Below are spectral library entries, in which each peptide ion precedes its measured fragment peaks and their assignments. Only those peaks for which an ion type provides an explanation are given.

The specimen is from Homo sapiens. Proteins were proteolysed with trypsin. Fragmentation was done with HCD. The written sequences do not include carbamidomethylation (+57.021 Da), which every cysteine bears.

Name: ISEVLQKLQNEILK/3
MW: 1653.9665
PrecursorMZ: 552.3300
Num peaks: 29
101.071 76 immonium Q
102.055 180 immonium E
129.102 999 y1-18
130.086 439 y1-17
147.113 679 y1
173.128 578 a2
183.113 340 b2-18
201.123 657 b2
242.186 132 y2-18
260.197 522 y2
312.155 235 b3-18
316.150 580 SEV internal
330.164 118 b3
373.280 135 y3
485.234 78 LQNE internal
493.307 128 y8^2
548.329 128 y9-18^2
548.821 236 y9-17^2
613.877 149 y10^2
616.363 217 y5
663.406 135 y11^2
726.413 242 y6-18
727.406 179 y6-17
744.420 289 y6
771.451 189 y13^2
857.506 561 y7
985.601 535 y8
1096.631 196 y9-17
1113.652 221 y9
Match probability: 99%

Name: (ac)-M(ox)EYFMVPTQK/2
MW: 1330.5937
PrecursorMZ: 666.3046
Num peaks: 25
120.081 37 immonium F
129.102 26 y1-18
136.076 42 immonium Y
147.113 57 y1
162.058 52 a1
190.053 726 b1
255.097 38 b2-64
257.159 30 y2-18
258.146 37 y2-17
265.119 53 EY-28 internal
275.173 34 y2
293.115 23 EY internal
319.096 287 b2
327.166 28 PTQ internal
440.186 29 EYF internal
454.164 88 a3
455.261 269 y4-18
473.273 999 y4
482.158 329 b3
572.342 192 y5
629.225 384 b4
703.382 202 y6
850.454 218 y7
1013.507 50 y8
1142.552 121 y9
Match probability: 99%